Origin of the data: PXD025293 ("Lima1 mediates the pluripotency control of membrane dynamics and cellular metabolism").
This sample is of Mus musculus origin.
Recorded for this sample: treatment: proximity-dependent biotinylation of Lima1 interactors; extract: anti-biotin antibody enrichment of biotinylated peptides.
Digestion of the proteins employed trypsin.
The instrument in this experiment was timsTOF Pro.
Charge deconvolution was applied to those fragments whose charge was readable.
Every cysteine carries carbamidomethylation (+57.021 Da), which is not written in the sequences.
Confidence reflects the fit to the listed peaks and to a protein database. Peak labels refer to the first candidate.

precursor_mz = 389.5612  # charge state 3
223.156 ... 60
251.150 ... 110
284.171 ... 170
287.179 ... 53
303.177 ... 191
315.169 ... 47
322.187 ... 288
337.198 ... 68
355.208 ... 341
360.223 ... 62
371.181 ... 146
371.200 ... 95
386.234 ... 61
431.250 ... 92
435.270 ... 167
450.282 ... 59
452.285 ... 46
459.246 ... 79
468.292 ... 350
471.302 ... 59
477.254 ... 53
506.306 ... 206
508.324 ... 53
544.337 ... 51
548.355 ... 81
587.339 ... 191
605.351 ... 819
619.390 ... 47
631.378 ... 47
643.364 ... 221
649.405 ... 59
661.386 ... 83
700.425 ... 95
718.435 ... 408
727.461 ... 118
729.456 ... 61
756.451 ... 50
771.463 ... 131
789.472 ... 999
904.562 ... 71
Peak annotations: [(223.16, "int IH-CO"), (251.15, "int IH"), (284.17, "y2"), (303.18, "y5^2"), (322.19, "int AIH"), (337.20, "y3-H2O"), (355.21, "y3"), (435.27, "int IAIH"), (450.28, "y4-H2O"), (459.25, "int HIAH"), (468.29, "y4"), (605.35, "y5"), (718.44, "y6"), (789.47, "y7")]
Top hit: YTIAIHIAHK
Confidence: 99%
PTMs: none; Molecular formula: C55H87N15O13; Mass error: +0.8 ppm; Share of listed intensity explained: 64%; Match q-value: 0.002; Observed mass: 1165.662 Da; Order taken from the database: Y1-I3, H9-K10